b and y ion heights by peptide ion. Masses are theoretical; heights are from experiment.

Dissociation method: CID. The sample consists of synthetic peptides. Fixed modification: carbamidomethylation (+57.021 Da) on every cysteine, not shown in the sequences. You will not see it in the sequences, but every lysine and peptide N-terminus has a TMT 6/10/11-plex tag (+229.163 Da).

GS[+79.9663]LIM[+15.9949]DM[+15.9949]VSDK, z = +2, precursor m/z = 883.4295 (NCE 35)
287.19|6 b1
376.28|100 y1
454.19|10 b2
470.24|6 y6++
491.30|12 y2
543.75|3 y7++
567.27|3 b3
578.33|27 y3
600.30|3 y8++
656.84|4 y9++
677.40|17 y4
680.36|37 b4
740.34|3 y10++
824.44|99 y5
827.39|33 b5
939.47|21 y6
942.42|69 b6
1086.50|27 y7
1089.46|8 b7
1188.52|14 b8
1199.58|18 y8
1275.56|4 b9
1312.67|23 y9
1390.58|40 b10
1479.67|3 y10

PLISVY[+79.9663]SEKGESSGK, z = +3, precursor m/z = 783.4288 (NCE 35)
304.18|2 y4++
327.22|1 b1
376.28|23 y1
433.30|9 y2
440.31|35 b2
520.33|10 y3
553.39|51 b3
575.85|30 y7++
607.36|31 y4
640.42|19 b4
683.88|22 y9++
736.40|14 y5
739.49|23 b5
793.43|25 y6
805.40|16 y10++
806.94|12 b10++
854.93|10 y11++
871.46|37 b11++
898.45|100 y12++
914.98|12 b12++
954.99|34 y13++
958.49|3 b13++
982.52|7 b6
987.01|8 b14++
1011.53|21 y14++
1069.55|3 b7
1150.68|4 y7
1198.60|10 b8
1366.76|1 y9

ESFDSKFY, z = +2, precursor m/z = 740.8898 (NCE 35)
359.21|16 b1
446.24|8 b2
561.79|1 y7++
576.82|27 b6++
593.31|9 b3
650.35|60 b7++
686.41|5 y3
708.34|100 b4
773.44|97 y4
795.37|5 b5
888.47|7 y5
1035.53|7 y6
1122.57|21 y7

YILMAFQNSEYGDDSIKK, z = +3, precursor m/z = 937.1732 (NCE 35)
367.27|7 y2++
376.28|26 y1
393.23|32 b1
423.81|5 y3++
467.33|100 y4++
506.32|40 b2
524.84|79 y5++
582.36|1 y6++
610.87|16 y7++
619.40|50 b3
692.40|51 y8++
733.53|29 y2
750.44|53 b4
756.92|13 y9++
800.44|32 y10++
821.48|73 b5
846.62|8 y3
857.46|31 y11++
921.49|17 y12++
968.55|29 b6
995.02|46 y13++
1030.54|61 y14++
1048.68|22 y5
1096.06|25 y15++
1096.61|63 b7
1152.60|50 y16++
1163.70|7 y6
1209.14|20 y17++
1210.65|18 b8
1217.62|22 b17++
1220.73|33 y7
1297.68|7 b9
1383.79|19 y8
1426.72|14 b10
1512.83|4 y9
1589.79|5 b11
1599.86|4 y10
1646.81|2 b12
1713.91|4 y11
1761.84|10 b13
1876.86|18 b14

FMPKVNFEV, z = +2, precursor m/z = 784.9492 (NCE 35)
377.24|29 b1
481.80|13 b4++
482.79|4 y6++
508.24|32 y4
531.33|17 b5++
588.35|34 b6++
596.83|2 y8++
661.89|49 b7++
726.41|100 b8++
962.59|5 b4
964.57|3 y6
1061.66|64 b5
1175.70|3 b6
1192.66|23 y8
1322.77|1 b7